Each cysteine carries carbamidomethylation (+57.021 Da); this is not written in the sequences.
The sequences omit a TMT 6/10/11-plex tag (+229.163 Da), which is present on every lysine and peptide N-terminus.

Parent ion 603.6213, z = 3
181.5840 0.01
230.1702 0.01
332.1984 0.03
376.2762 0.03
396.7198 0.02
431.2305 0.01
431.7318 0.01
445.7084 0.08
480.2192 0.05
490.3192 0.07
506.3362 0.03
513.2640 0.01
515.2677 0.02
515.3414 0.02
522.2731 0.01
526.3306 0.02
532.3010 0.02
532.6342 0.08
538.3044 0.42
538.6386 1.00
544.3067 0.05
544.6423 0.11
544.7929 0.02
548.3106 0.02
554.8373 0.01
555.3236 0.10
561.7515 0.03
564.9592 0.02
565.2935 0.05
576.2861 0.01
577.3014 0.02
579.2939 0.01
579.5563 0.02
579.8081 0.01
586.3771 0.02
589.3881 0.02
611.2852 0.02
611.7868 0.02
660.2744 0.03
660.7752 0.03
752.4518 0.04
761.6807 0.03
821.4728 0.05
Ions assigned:
y1	376.2762
y2	490.3192
y3	589.3881
y4	752.4518
b5++	445.7084
b8++	660.2744
y5-H3PO4	821.4728
b3-H3PO4	526.3306
b4-H3PO4++	332.1984
b5-H3PO4++	396.7198
b6-H3PO4++	480.2192
b7-H3PO4++	561.7515
b8-H3PO4++	611.2852
tag ion	230.1702
b8-H3PO4++ isotope	611.7868
b8++ isotope	660.7752
Peptide call: ARS(ph)HES(ph)YVNK (99%)
Modified residues: phosphorylation on S3 and phosphorylation on S6 | Calculated monoisotopic mass: 1807.8425 Da | Matched intensity: 20% | Bonds covered: 5 of 9 | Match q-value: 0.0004 | Source protein: Sodium/hydrogen exchanger (PF3D7_1303500, Q8IET0) | Precursor neutral mass: 1807.842 Da

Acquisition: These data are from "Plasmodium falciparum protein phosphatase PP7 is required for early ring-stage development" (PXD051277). Species of origin: Plasmodium falciparum 3D7. Sample conditions: strain: 3D7 DiCre PP7-HA:loxP; material: schizonts (saponin-lysed parasite pellet); medium: RPMI 1640 with Albumax II in human erythrocytes; extract: SMOAC phosphopeptide enrichment, basic reversed-phase fractionation; tmt channels: vehicle (DMSO) vs rapamycin-induced PP7 disruption, 5 each; fraction: fraction 4. Digestion enzyme: trypsin. MS2 spectra: CID, acquired on Orbitrap Eclipse.